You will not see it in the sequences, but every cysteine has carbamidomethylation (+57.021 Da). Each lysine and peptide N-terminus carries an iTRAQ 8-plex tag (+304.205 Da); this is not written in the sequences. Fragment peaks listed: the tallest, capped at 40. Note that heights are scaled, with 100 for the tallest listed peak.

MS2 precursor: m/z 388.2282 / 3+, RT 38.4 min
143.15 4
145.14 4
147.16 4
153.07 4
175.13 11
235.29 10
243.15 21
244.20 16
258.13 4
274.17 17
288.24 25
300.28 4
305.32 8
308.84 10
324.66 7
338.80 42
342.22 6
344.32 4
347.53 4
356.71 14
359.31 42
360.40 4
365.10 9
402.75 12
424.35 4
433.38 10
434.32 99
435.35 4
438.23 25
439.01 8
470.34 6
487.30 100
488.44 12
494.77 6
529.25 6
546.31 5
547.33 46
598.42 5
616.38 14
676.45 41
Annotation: 175.13 y1; 274.17 b2 2+; 288.24 y2; 308.84 y5 2+; 338.80 b3 2+; 342.22 y3-NH3; 359.31 y3; 360.40 y3 isotope; 365.10 y6 2+; 402.75 b4 2+; 434.32 b1; 435.35 b1 isotope; 438.23 b5 2+; 470.34 y4-NH3; 487.30 y4; 488.44 y4 isotope; 494.77 b6 2+; 547.33 b2; 616.38 y5; 676.45 b3
Peptide: ELEQAIR
Reliability: 0.80
Close rivals: ELEQALR [0.20]
These differ only by I and L, which have the same mass.
Observed mass: 1161.663 Da

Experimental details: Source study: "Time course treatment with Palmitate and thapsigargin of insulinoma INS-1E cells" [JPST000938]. Sample: Rattus rattus. The sample: material: INS-1E insulinoma cells; strain: INS-1E. Digestion: trypsin. Recorded with CID fragmentation (instrument: LTQ Orbitrap Velos). Fragment tolerance: 0.5 m/z.